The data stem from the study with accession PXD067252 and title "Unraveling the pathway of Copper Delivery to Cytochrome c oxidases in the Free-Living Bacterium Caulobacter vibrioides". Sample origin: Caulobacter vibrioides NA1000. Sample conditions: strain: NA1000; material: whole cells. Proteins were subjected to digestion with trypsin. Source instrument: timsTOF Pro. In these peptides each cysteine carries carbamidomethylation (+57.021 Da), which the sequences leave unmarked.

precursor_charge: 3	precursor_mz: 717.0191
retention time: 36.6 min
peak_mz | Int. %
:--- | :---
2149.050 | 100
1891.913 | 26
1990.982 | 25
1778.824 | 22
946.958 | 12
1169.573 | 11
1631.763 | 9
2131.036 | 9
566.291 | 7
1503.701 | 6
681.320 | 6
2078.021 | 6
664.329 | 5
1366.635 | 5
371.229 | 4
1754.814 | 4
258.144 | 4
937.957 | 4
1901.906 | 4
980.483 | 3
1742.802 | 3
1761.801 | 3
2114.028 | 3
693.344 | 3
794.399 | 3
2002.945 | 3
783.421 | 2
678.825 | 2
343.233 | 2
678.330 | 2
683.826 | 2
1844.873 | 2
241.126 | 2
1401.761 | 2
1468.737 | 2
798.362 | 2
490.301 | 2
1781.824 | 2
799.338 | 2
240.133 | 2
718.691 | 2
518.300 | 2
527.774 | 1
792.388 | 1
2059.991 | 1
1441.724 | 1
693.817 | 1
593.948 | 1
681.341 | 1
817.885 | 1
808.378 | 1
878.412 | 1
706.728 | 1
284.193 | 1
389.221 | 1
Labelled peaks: 566.291 [y5]; 681.320 [y6 +D]; 794.399 [y7 +I]; 980.483 [y8 +W]; 1366.635 [y11 +RDD]; 683.826 [y11²⁺]; 1503.701 [y12 +H]; 1631.763 [y13 +Q]; 1778.824 [y14 +F]; 1891.913 [y15 +L]; 1990.982 [y16 +V]; 664.329 [y16³⁺]; 2078.021 [y17 +S]; 693.344 [y17³⁺]; 258.144 [b3 +ASV]; 371.229 [b4 +L]; 518.300 [b5 +F]; 783.421 [b7 +QH]; 527.774 [b9²⁺ +RD]; 1169.573 [b10 +D]; 678.330 [b11²⁺ +W]; 1468.737 [b12 +I]; 792.388 [b13²⁺ +D]; 1754.814 [b15 +NG]; 1901.906 [b16 +F]; 2002.945 [b17 +T]; 1761.801 [y14-NH3]; 937.957 [y15-NH3²⁺]; 2059.991 [y17-H2O]; 240.133 [b3-H2O]; 343.233 [a4]; 490.301 [a5]; 2149.050 [precursor]; 389.221 [internal LFQ]; 678.825 [b11²⁺ M+1]
Possible peptides: {"ASVLFQHRDDWIDNGFTK": 0.99}
Modifications: none
Molecular formula: C97H141N27O29
Error: -1.6 ppm
Matched intensity: 85%
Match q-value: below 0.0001
From protein: TonB-dependent receptor (CCNA_02048, A0A0H3C9P0)
Residues: 207-224
Organism: Caulobacter vibrioides